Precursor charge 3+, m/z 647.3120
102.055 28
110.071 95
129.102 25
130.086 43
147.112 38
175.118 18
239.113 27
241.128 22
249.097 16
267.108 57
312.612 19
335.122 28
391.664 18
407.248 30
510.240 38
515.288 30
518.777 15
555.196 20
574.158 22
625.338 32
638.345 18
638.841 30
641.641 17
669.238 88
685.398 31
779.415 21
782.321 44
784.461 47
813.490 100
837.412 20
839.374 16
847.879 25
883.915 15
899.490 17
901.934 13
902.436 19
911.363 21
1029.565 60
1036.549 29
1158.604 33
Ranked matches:
#1 HEC(cam)QNLESEPIRNSVK [confident, 99%]
Formula: C79H130N26O29S | Error: -3.9 ppm | Bond coverage: 9 of 15 | Organism: Homo sapiens | Observed mass: 1938.914 Da | Order not fixed by the main ion series: C3-Q4, S8-E9, P10-S14
Fragment matches:
m/z 147.112: y1
m/z 813.490: y7
m/z 407.248: y7++
m/z 1029.565: y9
m/z 515.288: y9++
m/z 1158.604: y10
m/z 837.412: y14++
m/z 901.934: y15++
m/z 267.108: b2
m/z 555.196: b4
m/z 669.238: b5
m/z 335.122: b5++
m/z 782.321: b6
m/z 391.664: b6++
m/z 911.363: b7
m/z 847.879: b14++
m/z 129.102: y1-H2O
m/z 130.086: y1-NH3
m/z 249.097: b2-H2O
m/z 239.113: a2
m/z 641.641: precursor-NH3+++
m/z 102.055: immonium E
m/z 110.071: immonium H
m/z 902.436: y15++ iso1

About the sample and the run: Species sampled: Homo sapiens. Recorded for this sample: strain: HEK293; material: cells; extract: total proteome; method: SILAC labelling; fraction: 11. Protein cleavage by trypsin. Peptide fragmentation: HCD.